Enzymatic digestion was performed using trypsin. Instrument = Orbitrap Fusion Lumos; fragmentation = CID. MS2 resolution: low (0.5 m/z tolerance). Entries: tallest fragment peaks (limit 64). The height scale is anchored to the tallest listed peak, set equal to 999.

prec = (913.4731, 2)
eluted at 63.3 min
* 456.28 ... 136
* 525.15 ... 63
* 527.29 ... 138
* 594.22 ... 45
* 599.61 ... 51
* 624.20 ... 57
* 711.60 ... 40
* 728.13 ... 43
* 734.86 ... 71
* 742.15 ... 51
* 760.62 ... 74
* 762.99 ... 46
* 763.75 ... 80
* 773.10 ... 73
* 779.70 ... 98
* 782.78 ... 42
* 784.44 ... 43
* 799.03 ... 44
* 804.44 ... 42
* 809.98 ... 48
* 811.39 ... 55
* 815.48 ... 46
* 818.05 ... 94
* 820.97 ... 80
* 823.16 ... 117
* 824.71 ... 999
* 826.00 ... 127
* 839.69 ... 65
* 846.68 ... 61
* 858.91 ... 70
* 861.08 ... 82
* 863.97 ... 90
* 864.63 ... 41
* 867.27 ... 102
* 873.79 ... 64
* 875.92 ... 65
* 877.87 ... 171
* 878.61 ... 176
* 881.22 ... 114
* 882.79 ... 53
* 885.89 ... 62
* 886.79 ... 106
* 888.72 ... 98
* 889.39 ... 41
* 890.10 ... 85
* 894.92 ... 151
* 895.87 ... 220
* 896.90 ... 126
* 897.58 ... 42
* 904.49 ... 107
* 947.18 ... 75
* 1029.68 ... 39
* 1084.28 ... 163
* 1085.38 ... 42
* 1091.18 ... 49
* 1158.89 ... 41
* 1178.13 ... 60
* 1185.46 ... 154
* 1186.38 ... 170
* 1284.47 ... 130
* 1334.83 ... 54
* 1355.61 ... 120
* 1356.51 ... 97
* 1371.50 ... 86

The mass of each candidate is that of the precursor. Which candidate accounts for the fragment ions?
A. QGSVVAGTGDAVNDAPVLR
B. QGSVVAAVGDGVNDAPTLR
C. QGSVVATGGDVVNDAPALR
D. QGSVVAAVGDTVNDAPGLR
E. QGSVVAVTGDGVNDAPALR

QGSVVAVTGDGVNDAPALR, listed as E. Number of matched b and y ions: 6 for A, 5 for B, 6 for C, 6 for D and 10 for E.

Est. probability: 0.99
What each peak is:
456.28	y4+
527.29	y5+
1084.28	y11+
1185.46	y12+
1284.47	y13+
1355.61	y14+
820.97	y17++
742.15	b8+
525.15	b6-NH3+
904.49	precursor-H2O++
1085.38	y11+ iso1
1356.51	y14+ iso1